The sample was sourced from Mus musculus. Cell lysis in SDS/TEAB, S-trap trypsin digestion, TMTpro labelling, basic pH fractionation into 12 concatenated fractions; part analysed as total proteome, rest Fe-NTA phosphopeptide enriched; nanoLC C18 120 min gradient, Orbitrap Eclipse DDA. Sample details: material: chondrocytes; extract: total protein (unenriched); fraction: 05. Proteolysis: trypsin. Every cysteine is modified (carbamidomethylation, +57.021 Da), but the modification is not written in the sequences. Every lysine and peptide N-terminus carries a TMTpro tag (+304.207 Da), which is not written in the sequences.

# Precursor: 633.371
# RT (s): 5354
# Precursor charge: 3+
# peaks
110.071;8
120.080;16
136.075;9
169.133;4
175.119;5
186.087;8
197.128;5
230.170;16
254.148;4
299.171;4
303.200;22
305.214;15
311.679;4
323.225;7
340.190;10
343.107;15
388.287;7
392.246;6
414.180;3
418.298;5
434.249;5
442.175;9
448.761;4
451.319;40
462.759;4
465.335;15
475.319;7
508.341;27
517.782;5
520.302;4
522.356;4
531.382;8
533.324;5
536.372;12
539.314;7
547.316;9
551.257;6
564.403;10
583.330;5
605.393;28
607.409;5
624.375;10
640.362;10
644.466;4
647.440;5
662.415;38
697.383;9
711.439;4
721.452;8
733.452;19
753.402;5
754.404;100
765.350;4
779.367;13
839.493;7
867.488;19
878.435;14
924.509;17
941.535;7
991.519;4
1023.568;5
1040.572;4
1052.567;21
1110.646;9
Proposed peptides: {"SFTGGLGQLAGPGK": 0.99}
Mods: only the fixed ones; Formula: C73[13C]14H142N18[15N]4O24; Calculated monoisotopic mass: 1897.0918 Da; Explained intensity: 57%; Bond coverage: 13 of 13; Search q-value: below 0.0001; Protein: TSC22 domain family protein 4 (Tsc22d4, Q9EQN3); Protein positions: 165-178; Organism: Mus musculus; Order taken from the database: none
Marked peaks: 451.319 y1, 508.341 y2, 605.393 y3, 303.200 y3++, 662.415 y4, 733.452 y5, 392.246 b1, 539.314 b2, 640.362 b3, 697.383 b4, 754.404 b5, 867.488 b6, 924.509 b7, 1052.567 b8, 839.493 a6, 186.087 int. GQ, 299.171 int. LGQ, 120.080 immonium F, 305.214 intact tag